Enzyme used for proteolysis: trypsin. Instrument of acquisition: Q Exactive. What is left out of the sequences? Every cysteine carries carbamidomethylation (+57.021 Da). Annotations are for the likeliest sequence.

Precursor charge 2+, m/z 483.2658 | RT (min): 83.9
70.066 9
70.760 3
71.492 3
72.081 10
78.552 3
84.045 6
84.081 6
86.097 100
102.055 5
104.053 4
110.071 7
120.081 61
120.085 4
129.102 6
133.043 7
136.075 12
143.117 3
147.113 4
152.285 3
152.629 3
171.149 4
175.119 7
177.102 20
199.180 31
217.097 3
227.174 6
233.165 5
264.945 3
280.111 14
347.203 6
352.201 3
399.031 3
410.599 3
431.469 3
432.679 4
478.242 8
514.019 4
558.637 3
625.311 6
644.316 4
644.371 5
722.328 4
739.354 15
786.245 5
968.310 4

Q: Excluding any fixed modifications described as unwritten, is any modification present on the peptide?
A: No modifications to list.

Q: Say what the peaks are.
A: y1 = 175.119; y3 = 347.203; y4 = 478.242; y5 = 625.311; y6 = 739.354; b2 = 227.174; y6-NH3 = 722.328; a2 = 199.180; immonium L/I = 86.097; immonium M = 104.053; immonium F = 120.081

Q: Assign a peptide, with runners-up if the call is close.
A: LLNFMTAR (prob. 0.99)